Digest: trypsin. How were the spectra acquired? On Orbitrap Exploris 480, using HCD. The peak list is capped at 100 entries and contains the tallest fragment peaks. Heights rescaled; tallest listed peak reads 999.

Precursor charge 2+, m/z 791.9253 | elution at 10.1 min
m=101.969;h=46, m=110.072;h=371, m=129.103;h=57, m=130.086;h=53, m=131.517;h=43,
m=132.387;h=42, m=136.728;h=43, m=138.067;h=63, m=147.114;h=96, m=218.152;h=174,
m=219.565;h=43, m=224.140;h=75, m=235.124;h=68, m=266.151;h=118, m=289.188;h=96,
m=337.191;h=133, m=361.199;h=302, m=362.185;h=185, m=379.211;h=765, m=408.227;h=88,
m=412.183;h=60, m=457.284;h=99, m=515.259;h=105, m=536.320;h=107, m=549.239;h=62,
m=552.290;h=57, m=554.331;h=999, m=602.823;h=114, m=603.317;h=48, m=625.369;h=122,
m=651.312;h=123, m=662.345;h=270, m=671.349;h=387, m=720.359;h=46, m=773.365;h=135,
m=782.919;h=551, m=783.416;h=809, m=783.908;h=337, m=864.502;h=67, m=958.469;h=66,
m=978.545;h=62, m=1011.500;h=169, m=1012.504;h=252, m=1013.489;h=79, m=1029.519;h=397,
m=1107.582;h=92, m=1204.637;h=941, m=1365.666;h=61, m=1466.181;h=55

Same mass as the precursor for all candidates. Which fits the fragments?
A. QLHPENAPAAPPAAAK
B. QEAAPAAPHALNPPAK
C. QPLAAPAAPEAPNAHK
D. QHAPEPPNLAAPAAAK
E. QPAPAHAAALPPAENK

A, which is QLHPENAPAAPPAAAK.

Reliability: 99%
Peak labels:
* 554.331 = y6
* 1204.637 = y13
* 783.416 = precursor-NH3++
* 379.211 = b3
* 782.919 = precursor-H2O++
* 1029.519 = b10
* 671.349 = y14++
* 110.072 = immonium H
* 361.199 = b3-H2O
* 662.345 = y14-H2O++
* 1012.504 = b10-NH3
* 362.185 = b3-NH3
* 218.152 = y2
* 1011.500 = b10-H2O
* 773.365 = b7-NH3
* 337.191 = PAAP internal
* 625.369 = y7
* 266.151 = APP internal
* 602.823 = y13++
* 515.259 = b10++
* 457.284 = y5
* 289.188 = y3
* 147.114 = y1
* 1107.582 = y12
* 408.227 = PPAAA internal
* 224.140 = b2-H2O
* 864.502 = y10
* 958.469 = b9
* 978.545 = y11
* 412.183 = PENA internal
* 129.103 = y1-H2O
* 130.086 = y1-NH3
* 603.317 = b12-H2O++